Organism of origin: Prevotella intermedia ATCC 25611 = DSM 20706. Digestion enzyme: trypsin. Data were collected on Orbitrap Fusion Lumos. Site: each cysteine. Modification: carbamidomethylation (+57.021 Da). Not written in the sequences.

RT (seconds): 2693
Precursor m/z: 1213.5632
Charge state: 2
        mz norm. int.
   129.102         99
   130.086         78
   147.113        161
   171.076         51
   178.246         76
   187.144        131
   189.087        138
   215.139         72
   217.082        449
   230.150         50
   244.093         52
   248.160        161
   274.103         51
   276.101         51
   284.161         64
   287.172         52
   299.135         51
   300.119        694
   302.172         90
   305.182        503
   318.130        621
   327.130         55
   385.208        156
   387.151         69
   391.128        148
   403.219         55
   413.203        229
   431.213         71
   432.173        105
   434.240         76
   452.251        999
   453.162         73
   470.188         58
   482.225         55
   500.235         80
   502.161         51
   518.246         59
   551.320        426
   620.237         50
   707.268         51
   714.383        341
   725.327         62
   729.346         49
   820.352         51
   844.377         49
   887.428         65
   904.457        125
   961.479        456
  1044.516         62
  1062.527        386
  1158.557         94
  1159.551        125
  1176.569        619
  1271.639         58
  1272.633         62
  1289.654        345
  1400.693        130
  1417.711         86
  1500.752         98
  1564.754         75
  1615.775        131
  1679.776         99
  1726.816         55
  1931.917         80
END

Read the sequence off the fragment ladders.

The uncharged mass of the precursor at m/z 1213.5632 (2+) is 2425.112 Da.

Take water plus a proton (19.018) as the start and read the y series from the C-terminus:
y1 147.113: +128.095 = K
y2 248.160: +101.047 = T
y3 305.182: +57.022 = G
y4 452.251: +147.069 = F
y5 551.320: +99.069 = V
y6 714.383: +163.063 = Y
y7 904.457: +190.074 = W(+3.99)
y8 961.479: +57.022 = G
y9 1062.527: +101.048 = T
y10 1176.569: +114.042 = N
y11 1289.654: +113.085 = L/I
y12 1417.711: +128.057 = Q
y13 1564.754: +147.043 = M(+15.99)
y14 1679.776: +115.022 = D
Beyond the last y ion, up to the whole peptide (MH+): 746.34 = a gap that this step does not resolve

b ladder from the N-terminus, baseline proton = 1.007:
b2 217.082: +216.075 = a gap, perhaps D + T, or E + S
b3 318.130: +101.048 = T
b4 431.213: +113.083 = L/I
b5 518.246: +87.033 = S

Joining the ladders at b 518.246 and y 1679.776: 229.10 = a gap, perhaps Q + T

That gives [gap 216.075]TLS[gap 229.10]DM[+15.9949]QLNTGW[+3.9949]YVFGTK; these steps do not settle the rest. I and L are not distinguished.

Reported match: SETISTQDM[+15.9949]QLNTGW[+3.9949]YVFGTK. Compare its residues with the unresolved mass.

The gap of 216.075 is SE, calculated 216.075.
The gap of 229.10 is TQ, calculated 229.106.
Peptide mass: 2425.111 Da (calculated).

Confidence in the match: 90%
Assigned peaks:
m/z 129.102: y1-H2O
m/z 130.086: y1-NH3
m/z 147.113: y1
m/z 187.144: TI-CO internal
m/z 189.087: a2
m/z 215.139: TI internal
m/z 217.082: b2
m/z 230.150: y2-H2O
m/z 244.093: QD internal
m/z 248.160: y2
m/z 276.101: M[+15.9949]Q internal
m/z 284.161: TIS-H2O internal
m/z 287.172: y3-H2O
m/z 300.119: b3-H2O
m/z 302.172: TIS internal
m/z 305.182: y3
m/z 318.130: b3
m/z 391.128: QDM[+15.9949] internal
m/z 403.219: a4
m/z 413.203: b4-H2O
m/z 431.213: b4
m/z 432.173: STQD internal
m/z 434.240: y4-H2O
m/z 452.251: y4
m/z 500.235: b5-H2O
m/z 518.246: b5
m/z 551.320: y5
m/z 714.383: y6
m/z 729.346: b7-H2O
m/z 844.377: b8-H2O
m/z 887.428: y7-NH3
m/z 904.457: y7
m/z 961.479: y8
m/z 1044.516: y9-H2O
m/z 1062.527: y9
m/z 1158.557: y10-H2O
m/z 1159.551: y10-NH3
m/z 1176.569: y10
m/z 1271.639: y11-H2O
m/z 1272.633: y11-NH3
m/z 1289.654: y11
m/z 1400.693: y12-NH3
m/z 1417.711: y12
m/z 1500.752: y13-CH4SO
m/z 1564.754: y13
m/z 1615.775: y14-CH4SO
m/z 1679.776: y14
m/z 1931.917: y17-CH4SO